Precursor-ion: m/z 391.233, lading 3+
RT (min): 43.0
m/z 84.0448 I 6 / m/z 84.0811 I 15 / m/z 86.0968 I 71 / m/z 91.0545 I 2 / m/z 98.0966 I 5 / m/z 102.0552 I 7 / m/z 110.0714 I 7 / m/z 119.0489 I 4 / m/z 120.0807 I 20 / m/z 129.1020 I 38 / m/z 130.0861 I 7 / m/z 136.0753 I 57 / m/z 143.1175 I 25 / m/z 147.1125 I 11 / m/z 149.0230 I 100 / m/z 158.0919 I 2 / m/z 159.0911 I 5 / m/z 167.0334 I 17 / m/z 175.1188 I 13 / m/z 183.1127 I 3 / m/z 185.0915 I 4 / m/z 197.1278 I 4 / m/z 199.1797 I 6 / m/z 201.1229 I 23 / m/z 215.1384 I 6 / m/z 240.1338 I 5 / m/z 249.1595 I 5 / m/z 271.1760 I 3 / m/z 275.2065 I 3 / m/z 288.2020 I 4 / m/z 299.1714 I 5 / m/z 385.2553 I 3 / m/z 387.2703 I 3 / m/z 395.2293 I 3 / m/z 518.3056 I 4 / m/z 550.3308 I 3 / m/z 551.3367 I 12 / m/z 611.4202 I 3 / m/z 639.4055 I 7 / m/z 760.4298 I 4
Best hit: [+57.0215]-IQILEGWKK
Chance of being right: 0.75
Measured neutral mass: 1170.677 Da
Ions assigned:
- 84.04: imm. E-H2O
- 84.08: imm. K-NH3
- 86.10: imm. L/I
- 102.06: imm. E
- 129.10: y1-H2O
- 130.09: y1-NH3
- 143.12: a1
- 147.11: y1
- 159.09: imm. W
- 271.18: a2
- 275.21: y2
- 299.17: b2
- 395.23: b3-NH3
- 518.31: y4
- 760.43: y6

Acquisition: The biological material was derived from Homo sapiens. The peptides result from digestion with trypsin. The peptide ions were fragmented by HCD; the mass spectrometer was Q Exactive.